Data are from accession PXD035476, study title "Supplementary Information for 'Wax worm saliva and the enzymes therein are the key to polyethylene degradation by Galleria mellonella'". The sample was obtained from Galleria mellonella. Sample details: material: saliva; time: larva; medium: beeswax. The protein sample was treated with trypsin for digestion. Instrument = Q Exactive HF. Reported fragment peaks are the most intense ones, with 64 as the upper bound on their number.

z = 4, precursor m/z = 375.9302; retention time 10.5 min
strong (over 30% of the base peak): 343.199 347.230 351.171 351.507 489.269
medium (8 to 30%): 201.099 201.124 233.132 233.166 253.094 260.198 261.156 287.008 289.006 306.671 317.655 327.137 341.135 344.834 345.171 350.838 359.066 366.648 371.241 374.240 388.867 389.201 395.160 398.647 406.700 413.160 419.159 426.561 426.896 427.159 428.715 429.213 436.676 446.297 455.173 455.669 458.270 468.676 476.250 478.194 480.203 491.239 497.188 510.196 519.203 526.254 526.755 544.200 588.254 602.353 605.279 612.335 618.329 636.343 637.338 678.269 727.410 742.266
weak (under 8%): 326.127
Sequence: GHM(+15.99)AMHDGTTVSLK
Confidence: uncertain, 55%
Other possibilities: GHMAM(+15.99)HDGTTVSLK (uncertain, 45%)
The site of the modification is ambiguous.
Protein: Basic juvenile hormone-suppressible protein 1 (LOC113509921, A0A6J1WF64) | Protein positions: 355-368 | Protein's organism: Galleria mellonella
Peak identities for the first candidate: 260.20 (y2), 341.14 (b6(2+)), 347.23 (y3), 389.20 (int TTVS), 398.65 (b7(2+)), 413.16 (b4), 427.16 (b8(2+)), 446.30 (y4), 455.17 (int AMHD), 468.68 (b9-H2O(2+)), 480.20 (b5-CH4SO), 519.20 (b10-H2O(2+)), 544.20 (b5)